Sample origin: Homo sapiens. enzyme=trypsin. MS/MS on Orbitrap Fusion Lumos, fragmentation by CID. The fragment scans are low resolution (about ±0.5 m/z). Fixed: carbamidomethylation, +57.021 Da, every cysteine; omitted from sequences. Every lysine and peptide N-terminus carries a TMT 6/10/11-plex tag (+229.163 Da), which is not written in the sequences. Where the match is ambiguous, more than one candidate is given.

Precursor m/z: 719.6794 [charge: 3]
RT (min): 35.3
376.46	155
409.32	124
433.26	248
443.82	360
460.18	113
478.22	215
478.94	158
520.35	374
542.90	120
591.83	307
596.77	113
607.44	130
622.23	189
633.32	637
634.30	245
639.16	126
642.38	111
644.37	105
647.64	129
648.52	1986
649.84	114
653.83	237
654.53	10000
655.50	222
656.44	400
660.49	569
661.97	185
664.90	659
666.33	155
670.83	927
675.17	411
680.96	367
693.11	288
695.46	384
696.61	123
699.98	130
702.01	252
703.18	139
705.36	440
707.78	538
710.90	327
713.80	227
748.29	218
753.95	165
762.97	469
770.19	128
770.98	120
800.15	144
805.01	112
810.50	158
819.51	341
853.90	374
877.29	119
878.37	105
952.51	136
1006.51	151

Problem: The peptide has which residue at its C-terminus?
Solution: K, that is, lysine.

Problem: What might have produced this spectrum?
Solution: TEKS[Phospho]S[Phospho]EEDLSGK
Estimated confidence: confident

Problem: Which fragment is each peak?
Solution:
- y2, 433.26
- b4-H3PO4²⁺, 443.82
- y3, 520.35
- b6-H3PO4²⁺, 591.83
- y4, 633.32
- y4 iso1, 634.30
- b7-H3PO4²⁺, 656.44
- y9²⁺, 670.83
- b7²⁺, 705.36
- y5, 748.29
- b8²⁺, 762.97
- b9²⁺, 819.51

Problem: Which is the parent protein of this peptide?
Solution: NK-tumor recognition protein (NKTR, P30414), residues 1058 to 1069.

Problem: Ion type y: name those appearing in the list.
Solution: y2, y3, y4, y5 and y9.

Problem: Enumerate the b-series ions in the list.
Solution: b7, b8 and b9.